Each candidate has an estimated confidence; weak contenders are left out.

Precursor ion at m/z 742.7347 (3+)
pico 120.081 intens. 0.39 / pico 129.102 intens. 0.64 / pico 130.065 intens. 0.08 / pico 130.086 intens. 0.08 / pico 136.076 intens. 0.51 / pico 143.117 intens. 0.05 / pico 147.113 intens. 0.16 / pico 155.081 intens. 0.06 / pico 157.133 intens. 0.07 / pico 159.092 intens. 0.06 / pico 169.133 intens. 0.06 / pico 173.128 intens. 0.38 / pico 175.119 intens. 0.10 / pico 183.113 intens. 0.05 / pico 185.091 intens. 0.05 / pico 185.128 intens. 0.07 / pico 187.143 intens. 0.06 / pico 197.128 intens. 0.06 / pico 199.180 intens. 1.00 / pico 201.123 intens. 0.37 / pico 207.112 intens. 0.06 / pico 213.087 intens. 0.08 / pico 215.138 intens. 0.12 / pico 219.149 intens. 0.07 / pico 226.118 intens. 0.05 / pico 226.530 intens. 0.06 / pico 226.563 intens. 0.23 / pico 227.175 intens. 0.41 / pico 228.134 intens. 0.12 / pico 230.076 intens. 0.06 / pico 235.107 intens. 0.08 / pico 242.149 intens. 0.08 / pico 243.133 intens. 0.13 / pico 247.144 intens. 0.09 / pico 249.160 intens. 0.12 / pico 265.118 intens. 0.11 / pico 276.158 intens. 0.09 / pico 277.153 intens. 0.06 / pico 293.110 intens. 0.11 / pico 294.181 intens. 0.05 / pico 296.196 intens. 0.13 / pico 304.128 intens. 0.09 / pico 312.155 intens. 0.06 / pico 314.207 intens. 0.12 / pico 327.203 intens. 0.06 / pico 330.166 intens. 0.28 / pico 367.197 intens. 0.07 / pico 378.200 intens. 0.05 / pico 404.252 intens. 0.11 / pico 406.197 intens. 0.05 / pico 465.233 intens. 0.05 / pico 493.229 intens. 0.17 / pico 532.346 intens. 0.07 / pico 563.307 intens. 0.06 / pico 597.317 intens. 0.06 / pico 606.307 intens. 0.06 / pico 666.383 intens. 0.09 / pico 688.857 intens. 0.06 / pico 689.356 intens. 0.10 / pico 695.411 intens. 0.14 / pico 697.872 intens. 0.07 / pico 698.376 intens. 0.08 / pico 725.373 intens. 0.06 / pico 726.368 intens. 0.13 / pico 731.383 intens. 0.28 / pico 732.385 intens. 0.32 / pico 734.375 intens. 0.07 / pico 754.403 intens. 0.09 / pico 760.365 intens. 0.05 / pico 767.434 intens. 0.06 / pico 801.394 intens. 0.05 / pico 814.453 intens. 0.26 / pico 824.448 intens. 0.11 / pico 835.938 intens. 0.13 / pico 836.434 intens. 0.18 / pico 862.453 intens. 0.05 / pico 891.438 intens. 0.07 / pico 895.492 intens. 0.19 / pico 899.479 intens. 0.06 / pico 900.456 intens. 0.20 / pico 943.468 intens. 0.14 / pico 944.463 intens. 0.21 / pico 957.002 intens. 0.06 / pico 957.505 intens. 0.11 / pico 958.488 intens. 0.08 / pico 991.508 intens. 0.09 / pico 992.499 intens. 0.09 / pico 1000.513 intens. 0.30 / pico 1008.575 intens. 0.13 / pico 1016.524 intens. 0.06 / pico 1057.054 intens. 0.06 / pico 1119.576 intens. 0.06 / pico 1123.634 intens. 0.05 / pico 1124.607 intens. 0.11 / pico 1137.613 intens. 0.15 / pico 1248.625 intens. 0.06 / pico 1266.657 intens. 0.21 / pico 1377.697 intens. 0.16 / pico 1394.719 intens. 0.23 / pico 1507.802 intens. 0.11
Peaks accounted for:
y1-H2O 129.10
y1-NH3 130.09
imm. Y 136.08
y1 147.11
LA-CO internal 157.13
LS-CO internal 173.13
LS-H2O internal 183.11
LA internal 185.13
a2 199.18
LS internal 201.12
LE-CO internal 215.14
b2 227.18
IQ internal 242.15
LE internal 243.13
YI-CO internal 249.16
y2 276.16
YI internal 277.15
b3-H2O 296.20
SLE-H2O internal 312.16
b3 314.21
SLE internal 330.17
y3 404.25
LEY internal 406.20
SLEY internal 493.23
y4 532.35
y11-H2O 2+ 688.86
y11-NH3 2+ 689.36
y5 695.41
y11 2+ 697.87
y11 2+ isotope 698.38
y12 2+ 754.40
y6 824.45
y13 2+ 835.94
y13 2+ isotope 836.43
y7 895.49
y14 2+ 900.46
y15 2+ 957.00
y15 2+ isotope 957.51
y16-H2O 2+ 991.51
y16 2+ 1000.51
y8 1008.58
y17 2+ 1057.05
y9 1137.61
y10 1266.66
y11-NH3 1377.70
y11 1394.72
y12 1507.80
Peptide matches:
1. LLSLEYIQEELAEYKKEK (confidence 99%)
Calculated monoisotopic mass: 2225.1831 Da | Mass error: -0.4 ppm | Bond coverage: 17 of 17 | Source protein: UDP-glucose 4-epimerase (Ferpe_0104, H9U9S3) | Protein positions: 326-343 | Order not shown by the fragments: none

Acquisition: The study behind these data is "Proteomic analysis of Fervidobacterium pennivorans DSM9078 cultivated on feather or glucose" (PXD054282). Sample origin: Fervidobacterium pennivorans DSM 9078. Sample details: strain: DSM 9078; genome: CP003260. Digestion of the proteins employed trypsin. Spectra were acquired on Orbitrap Exploris 480.